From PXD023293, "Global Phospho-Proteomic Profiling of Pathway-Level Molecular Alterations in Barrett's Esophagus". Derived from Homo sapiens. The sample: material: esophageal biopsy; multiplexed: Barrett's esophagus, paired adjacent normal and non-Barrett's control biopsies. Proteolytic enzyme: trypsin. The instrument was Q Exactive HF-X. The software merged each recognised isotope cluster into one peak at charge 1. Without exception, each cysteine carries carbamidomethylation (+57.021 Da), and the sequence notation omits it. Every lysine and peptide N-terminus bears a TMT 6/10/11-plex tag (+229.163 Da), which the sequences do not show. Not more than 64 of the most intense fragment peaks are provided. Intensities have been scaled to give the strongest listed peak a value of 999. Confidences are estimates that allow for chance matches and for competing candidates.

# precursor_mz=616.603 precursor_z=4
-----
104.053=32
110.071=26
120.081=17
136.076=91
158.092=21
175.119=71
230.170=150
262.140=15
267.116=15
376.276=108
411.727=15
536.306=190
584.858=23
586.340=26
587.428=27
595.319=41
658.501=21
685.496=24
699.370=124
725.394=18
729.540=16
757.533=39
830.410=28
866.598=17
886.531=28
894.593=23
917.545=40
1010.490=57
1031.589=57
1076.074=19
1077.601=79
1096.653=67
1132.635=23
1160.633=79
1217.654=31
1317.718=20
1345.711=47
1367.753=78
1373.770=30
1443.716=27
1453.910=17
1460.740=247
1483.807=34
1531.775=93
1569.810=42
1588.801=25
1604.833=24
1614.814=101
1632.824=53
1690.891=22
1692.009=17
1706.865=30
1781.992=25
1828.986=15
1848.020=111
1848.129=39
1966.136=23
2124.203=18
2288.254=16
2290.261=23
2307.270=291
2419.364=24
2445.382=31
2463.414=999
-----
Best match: KVAHSDKPGSTSTASFR, probability 90%
Modifications: only the fixed ones; Calculated mass: 2462.3850 Da; Share of listed intensity explained: 18%; Cleavages seen: 6 of 16; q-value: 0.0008; Precursor neutral mass: 2462.383 Da; Stretches of unproven order: V2-A3, S5-D6, P8-F16
Peak assignments: imm(H) 110.07 | imm(F) 120.08 | y1-NH3 158.09 | y1 175.12 | whole tag 230.17 | b1 587.43 | a2 658.50 | a3 729.54 | b3 757.53 | a4 866.60 | b4 894.59 | y10 1010.49 | b6 1096.65 | y11 1367.75 | b7 1453.91 | y13 1569.81 | y14 1706.87 | b13-H2O 1966.14 | b15-H2O 2124.20